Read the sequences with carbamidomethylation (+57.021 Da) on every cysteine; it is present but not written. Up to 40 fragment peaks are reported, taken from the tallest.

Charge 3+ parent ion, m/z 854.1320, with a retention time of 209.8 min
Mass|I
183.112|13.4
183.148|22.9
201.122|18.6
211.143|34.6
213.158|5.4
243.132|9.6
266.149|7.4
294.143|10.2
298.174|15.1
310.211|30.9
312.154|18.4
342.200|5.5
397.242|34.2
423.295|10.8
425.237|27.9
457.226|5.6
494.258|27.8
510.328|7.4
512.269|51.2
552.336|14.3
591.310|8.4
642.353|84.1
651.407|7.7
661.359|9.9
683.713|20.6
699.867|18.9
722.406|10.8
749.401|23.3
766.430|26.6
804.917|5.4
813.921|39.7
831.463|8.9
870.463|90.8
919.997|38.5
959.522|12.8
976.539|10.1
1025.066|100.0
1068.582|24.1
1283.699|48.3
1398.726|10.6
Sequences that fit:
1) [Gln->pyro-Glu]-QSLLSPLVLEVDPNIQAVRTQEK | near certain
PTMs: cyclisation to pyroglutamate on the N-terminus | Calculated mass: 2559.3908 Da | Error: -6.5 ppm | Matched intensity: 94% | Bond coverage: 13 of 22 | Source protein: Keratin, type II cytoskeletal 8 (KRT8, P05787) | Order not fixed by the main ion series: Q1-L3, P13-I15, A17-V18, R19-K23
Interpreted peaks:
1025.07	y18++
870.46	y15++
642.35	y11++
512.27	b5
1283.70	y11
813.92	y14++
920.00	y16++
211.14	int. PL
397.24	a4
310.21	int. PLV
425.24	b4
494.26	b5-H2O
1068.58	y19++
749.40	y13++
183.15	int. PL-CO
699.87	y12++
201.12	int. SL
312.15	b3
298.17	int. LSP
552.34	int. PLVLE
183.11	int. SL-H2O
959.52	y8
423.30	int. PLVL
722.41	b7
1398.73	y12
294.14	b3-H2O
976.54	y17++
661.36	y5
243.13	int. LE
831.46	y7
591.31	b6-H2O
651.41	int. PLVLEV
457.23	int. LEVD
342.20	int. VLE
213.16	int. LV
804.92	y14-H2O++

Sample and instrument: Organism(s): Homo sapiens. Fragmentation by HCD.